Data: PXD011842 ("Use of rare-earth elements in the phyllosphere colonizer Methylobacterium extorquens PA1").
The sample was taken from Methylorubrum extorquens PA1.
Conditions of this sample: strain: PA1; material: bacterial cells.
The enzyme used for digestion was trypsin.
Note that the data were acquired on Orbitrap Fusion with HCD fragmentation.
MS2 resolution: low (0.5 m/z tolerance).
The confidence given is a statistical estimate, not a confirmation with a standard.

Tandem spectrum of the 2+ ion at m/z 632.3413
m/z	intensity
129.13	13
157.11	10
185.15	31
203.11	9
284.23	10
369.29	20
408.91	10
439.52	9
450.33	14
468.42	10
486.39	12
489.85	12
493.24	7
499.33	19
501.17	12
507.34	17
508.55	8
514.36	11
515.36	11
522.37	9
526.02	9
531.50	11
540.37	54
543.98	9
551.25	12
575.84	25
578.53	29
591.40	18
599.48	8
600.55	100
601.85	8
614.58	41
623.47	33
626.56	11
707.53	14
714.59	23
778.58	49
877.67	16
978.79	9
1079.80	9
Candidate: IATTVAEAM[+15.9949]GRK
Assignment confidence: high, 99%
Also possible: -
Chemical formula: C52H94N16O18S; Calculated mass: 1262.6653 Da; Precursor error: +2.2 ppm; Explained intensity: 47%; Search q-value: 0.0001
Matched peaks:
- y1-H2O, 129.13
- a2, 157.11
- b2, 185.15
- b4-H2O, 369.29
- y8++, 439.52
- b5-H2O, 468.42
- b5, 486.39
- y9++, 489.85
- y4, 507.34
- y10++, 540.37
- y5, 578.53
- precursor-H2O++, 623.47
- y6, 707.53
- y7, 778.58
- y8, 877.67
- y9, 978.79
- y10, 1079.80